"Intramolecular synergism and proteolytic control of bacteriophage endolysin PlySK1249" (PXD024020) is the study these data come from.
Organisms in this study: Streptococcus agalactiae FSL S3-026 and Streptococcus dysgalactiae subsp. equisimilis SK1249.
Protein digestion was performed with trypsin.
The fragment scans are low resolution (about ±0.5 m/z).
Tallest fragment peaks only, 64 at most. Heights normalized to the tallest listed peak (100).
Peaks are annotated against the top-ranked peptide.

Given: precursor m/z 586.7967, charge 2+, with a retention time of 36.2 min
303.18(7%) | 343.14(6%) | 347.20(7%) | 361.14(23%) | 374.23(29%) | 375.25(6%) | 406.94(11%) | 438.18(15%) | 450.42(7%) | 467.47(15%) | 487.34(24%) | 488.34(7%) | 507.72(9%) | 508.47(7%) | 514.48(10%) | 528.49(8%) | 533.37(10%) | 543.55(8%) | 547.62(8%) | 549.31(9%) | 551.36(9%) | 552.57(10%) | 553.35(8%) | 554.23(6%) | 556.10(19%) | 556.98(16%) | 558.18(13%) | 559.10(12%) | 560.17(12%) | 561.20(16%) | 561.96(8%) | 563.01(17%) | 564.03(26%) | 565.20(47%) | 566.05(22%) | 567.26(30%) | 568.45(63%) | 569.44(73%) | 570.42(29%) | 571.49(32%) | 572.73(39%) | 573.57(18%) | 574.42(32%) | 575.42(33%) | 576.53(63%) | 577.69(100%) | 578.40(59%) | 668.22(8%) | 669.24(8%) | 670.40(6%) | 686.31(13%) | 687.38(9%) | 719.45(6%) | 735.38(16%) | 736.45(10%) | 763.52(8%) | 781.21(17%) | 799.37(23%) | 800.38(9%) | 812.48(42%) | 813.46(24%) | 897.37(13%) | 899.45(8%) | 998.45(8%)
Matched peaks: 303.18 -> y2, 374.23 -> y3, 487.34 -> y4, 812.48 -> y7, 406.94 -> y7(2+), 899.45 -> y8, 450.42 -> y8(2+), 361.14 -> b4, 686.31 -> b7, 799.37 -> b8, 998.45 -> b10, 343.14 -> b4-H2O, 668.22 -> b7-H2O, 577.69 -> p-H2O(2+), 375.25 -> y3 iso1, 488.34 -> y4 iso1, 800.38 -> b8 iso1, 813.46 -> y7 iso1
What it could be:
* GTDSPEVIAQR, very strong, 99%
Elemental formula: C48H81N15O19
Monoisotopic mass: 1171.5833 Da
Precursor mass error: -3.8 ppm
Matched intensity: 28%
Bonds covered: 6 of 10
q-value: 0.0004
Protein match: Guanylate kinase (gmk, P65220)
Protein positions: 139-149
Species: Streptococcus agalactiae